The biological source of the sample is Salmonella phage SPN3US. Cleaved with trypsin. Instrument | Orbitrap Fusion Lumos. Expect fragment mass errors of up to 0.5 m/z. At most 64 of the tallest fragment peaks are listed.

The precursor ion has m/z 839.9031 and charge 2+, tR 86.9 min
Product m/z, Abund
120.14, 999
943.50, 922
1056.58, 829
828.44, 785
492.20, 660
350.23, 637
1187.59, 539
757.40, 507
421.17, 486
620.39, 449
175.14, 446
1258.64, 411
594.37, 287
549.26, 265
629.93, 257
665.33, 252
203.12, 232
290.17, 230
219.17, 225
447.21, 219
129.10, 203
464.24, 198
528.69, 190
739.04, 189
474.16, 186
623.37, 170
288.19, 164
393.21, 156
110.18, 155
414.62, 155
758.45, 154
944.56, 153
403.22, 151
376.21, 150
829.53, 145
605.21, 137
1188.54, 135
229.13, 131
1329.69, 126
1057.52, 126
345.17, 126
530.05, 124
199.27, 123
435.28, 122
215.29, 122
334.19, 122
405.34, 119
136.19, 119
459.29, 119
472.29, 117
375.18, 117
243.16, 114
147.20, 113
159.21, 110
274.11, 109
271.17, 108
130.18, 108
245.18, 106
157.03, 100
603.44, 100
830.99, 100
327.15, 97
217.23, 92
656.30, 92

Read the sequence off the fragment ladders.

The precursor ion (m/z 839.9031, charge 2+) has a neutral mass of 1677.792 Da.

y series, read from the C-terminus, beginning at water plus a proton (19.018):
y1 175.14: +156.12 = R
y2 288.19: +113.05 = L/I
y3 435.28: +147.09 = F
y4 549.26: +113.98 = N
y5 620.39: +71.13 = A
y6 757.40: +137.01 = H
y7 828.44: +71.04 = A
y8 943.50: +115.06 = D
y9 1056.58: +113.08 = L/I
y10 1187.59: +131.01 = M
y11 1258.64: +71.05 = A
y12 1329.69: +71.05 = A
What is left from the last y ion to MH+: 349.11 = a gap consistent with W + Y

b ions in order from the N-terminus, measured from a proton (1.007):
b2 203.12: +202.11 = a gap consistent with A + M, or D + S, or T + T
b3 350.23: +147.11 = F
b4 421.17: +70.94 = A
b5 492.20: +71.03 = A
b6 623.37: +131.17 = M

Combined: [202.11 Da]FAAMLDAHANFLR. These steps give only the mass of each gap. I and L are not distinguished.

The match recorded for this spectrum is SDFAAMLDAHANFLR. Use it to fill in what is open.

SD accounts for the 202.11 gap (calc. 202.059).
The peptide's calculated mass is 1677.793 Da.

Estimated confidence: 0.99
Fragment ions: 110.18: imm H, 120.14: imm F, 157.03: y1-H2O, 175.14: y1, 203.12: b2, 271.17: y2-NH3, 288.19: y2, 350.23: b3, 393.21: a4, 403.22: b4-H2O, 421.17: b4, 435.28: y3, 464.24: a5, 472.29: y8²⁺, 474.16: b5-H2O, 492.20: b5, 528.69: y9²⁺, 549.26: y4, 594.37: y10²⁺, 605.21: b6-H2O, 620.39: y5, 623.37: b6, 629.93: y11²⁺, 665.33: y12²⁺, 739.04: y13²⁺, 757.40: y6, 758.45: y6 M+1, 828.44: y7, 829.53: y7 M+1, 830.99: p-H2O²⁺, 943.50: y8, 944.56: y8 M+1, 1056.58: y9, 1057.52: y9 M+1, 1187.59: y10, 1188.54: y10 M+1, 1258.64: y11, 1329.69: y12